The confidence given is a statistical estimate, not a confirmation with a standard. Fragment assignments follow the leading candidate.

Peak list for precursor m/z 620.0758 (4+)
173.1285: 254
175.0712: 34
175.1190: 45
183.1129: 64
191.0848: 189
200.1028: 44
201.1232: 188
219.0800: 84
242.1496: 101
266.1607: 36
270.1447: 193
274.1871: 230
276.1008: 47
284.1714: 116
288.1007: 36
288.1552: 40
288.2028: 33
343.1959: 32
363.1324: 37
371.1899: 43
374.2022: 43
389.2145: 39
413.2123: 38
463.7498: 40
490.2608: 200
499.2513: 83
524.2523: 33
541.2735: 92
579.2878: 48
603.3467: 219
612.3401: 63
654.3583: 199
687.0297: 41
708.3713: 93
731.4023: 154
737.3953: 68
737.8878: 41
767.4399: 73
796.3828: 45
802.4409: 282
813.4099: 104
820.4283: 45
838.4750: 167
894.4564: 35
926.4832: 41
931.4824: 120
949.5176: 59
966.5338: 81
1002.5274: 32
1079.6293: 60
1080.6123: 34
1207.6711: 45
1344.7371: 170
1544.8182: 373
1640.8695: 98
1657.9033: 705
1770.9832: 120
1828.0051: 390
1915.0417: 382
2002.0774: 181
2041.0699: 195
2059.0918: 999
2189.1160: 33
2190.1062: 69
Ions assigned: y2 +HK at 284.1714; y3 +E at 413.2123; y4 +Q at 541.2735; y5 +L at 654.3583; y6 +L at 767.4399; y7 +A at 838.4750; y8 +Q at 966.5338; y9 +L at 1079.6293; y10 +Q at 1207.6711; y11 +H at 1344.7371; y12^2 +E at 737.3953; y13 +A at 1544.8182; y14 +L at 1657.9033; y15 +I at 1770.9832; y16 +G at 1828.0051; y17 +S at 1915.0417; y18 +S at 2002.0774; y19 +G at 2059.0918; y19^3 at 687.0297; y20 +M at 2190.1062; b2 +LS at 201.1232; b3 +S at 288.1552; y2-18 at 266.1607; y4-17 at 524.2523; y8-17 at 949.5176; y14-17 at 1640.8695; y19-18 at 2041.0699; b2-18 at 183.1129; b3-18 at 270.1447; a2 at 173.1285; internal SS at 175.0712; internal SM-28 at 191.0848; internal QA at 200.1028; internal SM at 219.0800; internal QL at 242.1496; internal SMG at 276.1008; internal SSMG at 363.1324; internal LQE at 371.1899
Call: LSSMGSSGILAEHQLQALLQEHK
Certainty: 99%
Chemical formula: C106H177N31O35S
Explained intensity: 74%
Bonds covered: 20 of 22
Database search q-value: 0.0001
Stretches of unproven order: L1-S2, H22-K23

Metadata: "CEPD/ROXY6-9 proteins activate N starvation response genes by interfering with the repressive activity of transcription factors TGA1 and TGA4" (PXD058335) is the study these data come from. Biological source: Arabidopsis thaliana. Recorded for this sample: strain: Col-0; material: root; treatment: biotin 150 µM, 1 h; extract: streptavidin pull-down of biotinylated proteins. For digestion, trypsin was used. Mass spectrometer: Q Exactive HF. Where isotope peaks gave a fragment's charge, it was converted to its singly charged m/z.